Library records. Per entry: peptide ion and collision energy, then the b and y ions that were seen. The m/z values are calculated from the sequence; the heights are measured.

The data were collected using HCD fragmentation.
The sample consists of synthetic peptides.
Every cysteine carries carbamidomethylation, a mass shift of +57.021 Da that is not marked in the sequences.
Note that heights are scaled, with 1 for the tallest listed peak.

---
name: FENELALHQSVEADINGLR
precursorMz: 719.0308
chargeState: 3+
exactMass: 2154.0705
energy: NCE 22
m_z: [175.12,277.12,345.22,379.71,391.16,444.23,459.27,477.74,493.77,520.20,541.77,572.35,585.28,601.31,633.29,634.82,669.84,687.38,699.34,704.33,726.38,734.86,758.42,761.90,792.37,817.41,818.44,848.91,882.97,887.46,905.93,939.99,954.47,986.53,1004.51,1073.56,1082.53,1169.56,1201.62,1268.63]
abundance: [0.03,0.56,0.08,0.02,0.07,0.06,0.17,0.02,0.02,0.13,0.05,0.14,0.17,0.04,0.08,0.11,0.19,0.24,0.21,0.05,0.18,0.10,0.30,0.35,0.12,0.04,0.35,0.03,0.14,0.45,0.03,1.00,0.03,0.09,0.11,0.06,0.02,0.03,0.02,0.04]
annotation: ["y1","b2","y3","y7(2+)","b3","y8(2+)","y4","b8(2+)","y9(2+)","b4","b9(2+)","y5","b10(2+)","y11(2+)","b5","b11(2+)","y12(2+)","y6","b12(2+)","b6","y13(2+)","b13(2+)","y7","y14(2+)","b14(2+)","b7","y15(2+)","b15(2+)","y16(2+)","y8","b16(2+)","y17(2+)","b8","y9","y18(2+)","y10","b9","b10","y11","b11"]

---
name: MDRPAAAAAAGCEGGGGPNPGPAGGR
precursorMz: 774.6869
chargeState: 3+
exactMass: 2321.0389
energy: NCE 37
m_z: [175.12,229.13,232.14,289.16,306.17,357.17,360.20,363.19,392.69,403.18,411.71,428.21,440.23,457.25,463.73,492.24,497.25,514.27,571.27,611.33,642.30,713.34,725.37,784.38,822.42,855.41,879.44,926.45,936.46,983.47,993.49,1050.51,1143.50,1179.55,1272.55,1329.57,1339.58,1386.59,1396.60,1443.61,1467.64,1500.63,1711.73]
abundance: [0.06,0.07,0.04,0.13,0.15,0.04,0.05,0.02,0.13,0.08,0.02,0.11,0.04,0.31,0.04,0.01,0.03,0.25,0.02,1.00,0.06,0.14,0.07,0.21,0.21,0.22,0.11,0.13,0.12,0.17,0.11,0.31,0.03,0.10,0.05,0.03,0.02,0.03,0.05,0.03,0.02,0.05,0.02]
annotation: ["y1","y5(2+)","y2","y3","y7(2+)","b7(2+)","y4","y8(2+)","b8(2+)","b3","y9(2+)","b9(2+)","y10(2+)","y5","b10(2+)","b11(2+)","y12(2+)","y6","b5","y7","b6","b7","y8","b8","y9","b9","y10","b10","y11","b11","y12","y13","b12","y14","b13","b14","y15","b15","y16","b16","y17","b17","b19"]

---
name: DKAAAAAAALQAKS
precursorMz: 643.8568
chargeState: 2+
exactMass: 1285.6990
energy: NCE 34
m_z: [106.05,234.14,244.13,305.18,315.17,335.68,371.20,386.20,427.74,433.24,457.24,527.29,528.28,546.32,586.34,591.34,599.31,617.36,670.35,688.40,741.39,759.44,830.47,854.47,901.51,972.55,982.53,1043.58,1053.57]
abundance: [0.10,0.64,0.96,0.40,1.00,0.06,0.14,0.67,0.08,0.40,0.51,0.08,0.43,0.32,0.18,0.14,0.31,0.30,0.31,0.36,0.51,0.50,0.65,0.21,0.64,0.55,0.11,0.55,0.11]
annotation: ["y1","y2","b2","y3","b3","b8(2+)","b9(2+)","b4","b10(2+)","y4","b5","b12(2+)","b6","y5","y13(2+)","b13(2+)","b7","y6","b8","y7","b9","y8","y9","b10","y10","y11","b11","y12","b12"]

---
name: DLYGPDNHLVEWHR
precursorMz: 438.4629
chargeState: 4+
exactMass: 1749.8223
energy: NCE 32
m_z: [156.59,175.12,229.12,249.63,312.18,314.15,326.18,363.69,364.19,420.23,434.88,453.89,488.76,498.26,508.24,545.78,603.29,627.30,651.82,680.33,726.37,839.45]
abundance: [0.05,1.00,0.34,0.07,0.41,0.03,0.02,0.04,0.02,0.03,0.17,0.03,0.21,0.62,0.27,0.14,0.19,0.74,0.14,0.26,0.86,0.48]
annotation: ["y2(2+)","y1","b2","y3(2+)","y2","y4(2+)","y7(3+)","y5(2+)","y8(3+)","y6(2+)","y10(3+)","y11(3+)","y7(2+)","y3","y12(3+)","y8(2+)","y9(2+)","y4","y10(2+)","y11(2+)","y5","y6"]